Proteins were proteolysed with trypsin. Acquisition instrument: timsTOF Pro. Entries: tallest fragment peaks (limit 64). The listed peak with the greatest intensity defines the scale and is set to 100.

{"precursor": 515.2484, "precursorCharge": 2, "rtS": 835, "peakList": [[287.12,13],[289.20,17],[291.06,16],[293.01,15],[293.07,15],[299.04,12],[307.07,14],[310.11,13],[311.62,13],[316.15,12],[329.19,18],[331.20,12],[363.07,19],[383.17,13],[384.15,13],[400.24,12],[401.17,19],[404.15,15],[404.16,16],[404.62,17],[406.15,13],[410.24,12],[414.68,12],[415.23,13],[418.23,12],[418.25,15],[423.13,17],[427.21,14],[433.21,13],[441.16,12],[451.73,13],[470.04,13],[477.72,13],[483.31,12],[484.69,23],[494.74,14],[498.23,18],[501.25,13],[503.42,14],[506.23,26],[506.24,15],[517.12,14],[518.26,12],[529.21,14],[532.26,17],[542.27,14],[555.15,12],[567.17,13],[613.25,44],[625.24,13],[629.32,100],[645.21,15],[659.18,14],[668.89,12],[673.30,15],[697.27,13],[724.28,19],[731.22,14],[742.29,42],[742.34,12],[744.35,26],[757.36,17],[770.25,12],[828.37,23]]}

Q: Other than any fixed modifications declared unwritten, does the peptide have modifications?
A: No modifications to list.

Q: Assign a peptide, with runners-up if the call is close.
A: ERDPDELR
Estimated confidence: 0.98
Runners-up: none close

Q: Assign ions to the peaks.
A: b3-H2O at 383.17; b3-NH3 at 384.15; b3 at 401.17; b4 at 498.23; parent-H2O²⁺ at 506.24; y4 at 532.26; b5 at 613.25; y5 at 629.32; b6-H2O at 724.28; b6 at 742.29; y6 at 744.35

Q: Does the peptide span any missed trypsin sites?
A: Yes, 1: after R2.

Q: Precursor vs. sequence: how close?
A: The error is -6.2 ppm, given a calculated m/z of 515.2516.

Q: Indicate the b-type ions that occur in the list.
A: b3, b4, b5 and b6.